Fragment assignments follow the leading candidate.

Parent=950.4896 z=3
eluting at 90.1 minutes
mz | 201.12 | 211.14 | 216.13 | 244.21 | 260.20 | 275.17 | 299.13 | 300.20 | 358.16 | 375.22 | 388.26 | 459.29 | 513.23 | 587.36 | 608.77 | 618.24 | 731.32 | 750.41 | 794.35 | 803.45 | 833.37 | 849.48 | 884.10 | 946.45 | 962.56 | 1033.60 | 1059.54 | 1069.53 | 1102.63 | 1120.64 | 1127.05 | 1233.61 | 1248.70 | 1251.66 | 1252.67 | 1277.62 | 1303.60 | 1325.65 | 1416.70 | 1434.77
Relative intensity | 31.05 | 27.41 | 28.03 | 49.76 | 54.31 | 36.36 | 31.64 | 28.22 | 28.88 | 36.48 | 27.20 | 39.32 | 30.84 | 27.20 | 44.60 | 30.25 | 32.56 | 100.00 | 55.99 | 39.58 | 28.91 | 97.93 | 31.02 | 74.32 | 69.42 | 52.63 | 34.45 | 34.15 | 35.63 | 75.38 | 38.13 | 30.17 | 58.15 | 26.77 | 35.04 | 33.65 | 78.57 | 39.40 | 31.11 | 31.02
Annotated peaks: y2 +QK = 275.17, y3 +I = 388.26, y4 +A = 459.29, y6 +YQ = 750.41, y7 +V = 849.48, y8 +I = 962.56, y9 +A = 1033.60, y10 +S = 1120.64, y12 +GA = 1248.70, b2 +SK = 216.13, b7 = 833.37, b8 +I = 946.45, b9 +I = 1059.54, b11 +ED = 1303.60, b12 +I = 1416.70, y10-H2O = 1102.63, int IED = 358.16, int PEDFE = 618.24, int PEDFEI = 731.32
Proposed sequence: SKPEDFEIIEDIGQGASAIVYQAIQK
Confidence: 99%
Chemical formula: C127H201N31O43
Cleavages seen: 15 of 25
Protein: Protein kinase domain containing protein (EHI_179890, C4M640)
Location: 270-295
Species: Entamoeba histolytica
Observed mass: 2848.447 Da

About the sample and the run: Species sampled: Entamoeba histolytica HM-1:IMSS. Sample conditions: strain: HM-1:IMSS; material: trophozoites; genotype: empty vector (pEhEx-HA mock); treatment: DSP crosslinking; medium: BIS medium; extract: anti-HA co-immunoprecipitation eluate. Enzyme: trypsin. Instrument | Orbitrap Fusion Lumos.